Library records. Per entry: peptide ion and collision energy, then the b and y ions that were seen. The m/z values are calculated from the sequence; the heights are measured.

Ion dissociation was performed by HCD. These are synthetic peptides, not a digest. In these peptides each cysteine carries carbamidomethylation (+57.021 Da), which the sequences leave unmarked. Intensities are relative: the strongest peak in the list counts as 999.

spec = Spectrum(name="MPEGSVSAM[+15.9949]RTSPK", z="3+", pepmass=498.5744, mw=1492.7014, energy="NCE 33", peak_list=[(147.113,81,"y1"),(229.101,81,"b2"),(244.166,378,"y2"),(331.198,54,"y3"),(358.143,108,"b3"),(403.713,27,"y7++"),(432.245,27,"y4"),(447.229,162,"y8++"),(496.763,81,"y9++"),(502.197,13,"b5"),(540.279,94,"y10++"),(568.790,783,"y11++"),(588.346,40,"y5"),(633.311,783,"y12++"),(681.838,999,"y13++"),(735.382,40,"y6"),(806.419,81,"y7"),(893.451,270,"y8"),(992.519,54,"y9"),(1079.551,13,"y10"),(1136.573,94,"y11"),(1265.615,27,"y12")])

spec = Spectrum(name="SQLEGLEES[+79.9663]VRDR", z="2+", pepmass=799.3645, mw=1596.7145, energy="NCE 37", peak_list=[(175.119,270,"y1"),(216.098,999,"b2"),(290.146,70,"y2"),(329.182,170,"b3"),(458.225,30,"b4"),(515.246,40,"b5"),(886.415,50,"b8")])

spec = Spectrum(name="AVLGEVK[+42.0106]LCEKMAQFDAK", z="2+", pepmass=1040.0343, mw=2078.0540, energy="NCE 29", peak_list=[(147.113,380,"y1"),(171.113,669,"b2"),(218.150,889,"y2"),(284.197,430,"b3"),(333.177,440,"y3"),(470.261,659,"b5"),(480.245,450,"y4"),(569.329,440,"b6"),(608.304,200,"y5"),(679.341,460,"y6"),(739.435,220,"b7"),(755.873,430,"y12++"),(805.407,210,"y13++"),(810.381,490,"y7"),(898.440,579,"y15++"),(938.476,450,"y8"),(954.982,569,"y16++"),(1004.516,200,"y17++"),(1067.519,180,"y9"),(1227.550,999,"y10"),(1340.634,809,"y11"),(1510.739,539,"y12")])